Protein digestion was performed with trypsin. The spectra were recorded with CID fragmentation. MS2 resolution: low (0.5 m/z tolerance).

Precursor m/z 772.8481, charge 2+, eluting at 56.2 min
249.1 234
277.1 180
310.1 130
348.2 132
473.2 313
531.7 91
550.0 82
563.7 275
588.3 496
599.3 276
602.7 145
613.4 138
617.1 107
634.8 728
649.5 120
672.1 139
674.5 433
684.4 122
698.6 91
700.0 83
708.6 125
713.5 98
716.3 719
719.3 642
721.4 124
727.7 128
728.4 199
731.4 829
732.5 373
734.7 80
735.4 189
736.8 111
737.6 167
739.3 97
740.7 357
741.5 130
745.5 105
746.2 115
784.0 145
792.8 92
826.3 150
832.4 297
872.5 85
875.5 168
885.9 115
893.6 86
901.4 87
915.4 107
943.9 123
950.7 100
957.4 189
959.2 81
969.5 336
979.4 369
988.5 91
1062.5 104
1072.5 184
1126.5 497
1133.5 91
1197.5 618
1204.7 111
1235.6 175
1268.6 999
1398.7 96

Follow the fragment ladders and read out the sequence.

The neutral mass calculated from the precursor m/z 772.8481 and charge 2+ is 1543.682 Da.

y series, read from the C-terminus, beginning at water plus a proton (19.018):
y2 310.1: +291.1 = a gap that fits C(+57.02) + M, or K/Q + Y (order open)
y3 473.2: +163.1 = Y
y4 588.3: +115.1 = D
y5 719.3: +131.0 = M
y6 832.4: +113.1 = L/I
y7 979.4: +147.0 = a mass that would fit F, or M(+15.99)
y8 1126.5: +147.1 = a mass that would fit F, or M(+15.99)
y9 1197.5: +71.0 = A
y10 1268.6: +71.1 = A
Gap between the last y ion and the whole peptide (MH+): 276.1 = a gap that fits E + F, or E + M(+15.99), or L/I + Y (order open)

b ions in order from the N-terminus, measured from a proton (1.007):
b2 277.1: +276.1 = a gap that fits E + F, or E + M(+15.99), or L/I + Y (order open)
b3 348.2: +71.1 = A
b ion 826.3: +478.1 = a gap that this step does not resolve
b ion 957.4: +131.1 = M
b ion 1072.5: +115.1 = D
b ion 1235.6: +163.1 = Y
b ion 1398.7: +163.1 = Y
MH+ less water exceeds the last b ion by 128.0, corresponding to K/Q

These singly charged ions give only part of the sequence: [276.1 Da]AA[147.1 Da][147.0 Da]LMDYY(K/Q). Each L may be isoleucine.

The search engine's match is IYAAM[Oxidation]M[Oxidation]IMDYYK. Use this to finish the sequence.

- IY: calculated 276.147, observed 276.1
- M[Oxidation]: calculated 147.035, observed 147.1
- M[Oxidation]: calculated 147.035, observed 147.0
The peptide's calculated mass is 1543.676 Da.

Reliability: confident, 99%
Labelled peaks: 249.1 a2, 277.1 b2, 310.1 y2, 348.2 b3, 473.2 y3, 563.7 y8^2, 588.3 y4, 599.3 y9^2, 634.8 y10^2, 716.3 y11^2, 719.3 y5, 826.3 b7, 832.4 y6, 957.4 b8, 979.4 y7, 1072.5 b9, 1126.5 y8, 1197.5 y9, 1235.6 b10, 1268.6 y10, 1398.7 b11